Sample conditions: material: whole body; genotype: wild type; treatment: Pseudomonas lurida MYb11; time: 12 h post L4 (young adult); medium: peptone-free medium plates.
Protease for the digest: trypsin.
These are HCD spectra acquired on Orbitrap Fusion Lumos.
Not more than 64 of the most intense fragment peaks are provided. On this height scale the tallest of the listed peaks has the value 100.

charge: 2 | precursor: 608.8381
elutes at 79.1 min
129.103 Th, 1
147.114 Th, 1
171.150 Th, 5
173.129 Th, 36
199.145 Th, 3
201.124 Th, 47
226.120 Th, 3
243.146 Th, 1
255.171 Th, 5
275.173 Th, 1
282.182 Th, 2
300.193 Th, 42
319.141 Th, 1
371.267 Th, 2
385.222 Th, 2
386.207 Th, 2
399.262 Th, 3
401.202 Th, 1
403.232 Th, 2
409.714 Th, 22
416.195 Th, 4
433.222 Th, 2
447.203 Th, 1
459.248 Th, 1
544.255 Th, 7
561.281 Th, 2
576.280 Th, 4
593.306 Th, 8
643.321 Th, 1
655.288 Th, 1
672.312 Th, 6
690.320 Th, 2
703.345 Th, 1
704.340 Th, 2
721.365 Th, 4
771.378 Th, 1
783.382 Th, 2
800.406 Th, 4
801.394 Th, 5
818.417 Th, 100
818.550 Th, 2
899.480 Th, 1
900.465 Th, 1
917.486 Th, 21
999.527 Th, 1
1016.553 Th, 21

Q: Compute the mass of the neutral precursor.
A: Multiplying (m/z − 1.00728) by 2 gives a neutral mass of 1215.662 Da.

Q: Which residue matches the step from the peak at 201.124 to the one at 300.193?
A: Difference 99.069, in line with valine (V) (residue mass 99.068).

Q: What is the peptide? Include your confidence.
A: {"TVVVPQW[+3.9949]QQK": "highly likely"}

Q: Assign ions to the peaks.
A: y1-H2O = 129.103; y1 = 147.114; VV-CO internal = 171.150; a2 = 173.129; VV internal = 199.145; b2 = 201.124; PQ internal = 226.120; y2 = 275.173; b3-H2O = 282.182; b3 = 300.193; QW[+3.9949] internal = 319.141; a4 = 371.267; y3-H2O = 385.222; y3-NH3 = 386.207; b4 = 399.262; y6-NH3^2 = 401.202; y3 = 403.232; y6^2 = 409.714; PQW[+3.9949] internal = 416.195; QW[+3.9949]Q internal = 447.203; y7^2 = 459.248; PQW[+3.9949]Q internal = 544.255; y4-NH3 = 576.280; y4 = 593.306; PQW[+3.9949]QQ internal = 672.312; y5-NH3 = 704.340; y5 = 721.365; y6-NH3 = 801.394; y6 = 818.417; y7-NH3 = 900.465; y7 = 917.486; y8-NH3 = 999.527; y8 = 1016.553

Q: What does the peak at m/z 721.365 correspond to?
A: That's y5 at m/z 721.365, in other words the last 5 residues (QWQQK), charge 1+.

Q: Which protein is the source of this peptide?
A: Vitellogenin-1 (vit-1, P55155), residues 965 to 974; it is shared, with other genes numbering 1.

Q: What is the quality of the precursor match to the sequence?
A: The calculated m/z comes out at 608.8379, for an error of +0.4 ppm.